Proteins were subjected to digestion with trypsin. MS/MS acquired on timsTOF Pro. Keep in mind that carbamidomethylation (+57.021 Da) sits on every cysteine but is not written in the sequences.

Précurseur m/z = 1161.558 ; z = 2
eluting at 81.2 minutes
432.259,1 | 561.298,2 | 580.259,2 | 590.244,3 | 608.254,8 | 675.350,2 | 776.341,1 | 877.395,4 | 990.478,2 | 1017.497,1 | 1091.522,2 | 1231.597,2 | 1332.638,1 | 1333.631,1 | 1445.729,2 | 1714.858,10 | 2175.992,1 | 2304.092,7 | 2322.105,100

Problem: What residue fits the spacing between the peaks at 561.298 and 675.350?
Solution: The peaks are 114.052 apart, matching asparagine (N) with residue mass 114.043.

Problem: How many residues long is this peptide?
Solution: 20 amino acid residues.

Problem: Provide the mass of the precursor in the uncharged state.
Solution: Result 2321.101 Da; calc: (m/z − 1.00728) × 2.

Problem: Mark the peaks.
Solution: 432.259 y3 +WVK; 561.298 y4 +E; 675.350 y5 +N; 1017.497 y8 +NDI; 1231.597 y10 +DV; 1332.638 y11 +T; 1445.729 y12 +L; 1714.858 y15 +PAT; 608.254 b5; 776.341 b7 +PA; 877.395 b8 +T; 990.478 b9 +L; 1091.522 b10 +T; 2175.992 b19; 590.244 b5-H2O; 580.259 a5; 2322.105 precursor; 1333.631 y11 iso1

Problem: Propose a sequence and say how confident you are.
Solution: LYDSEPATLTDVNDINEWVK
Est. probability: 0.99
Alternative assignments: none found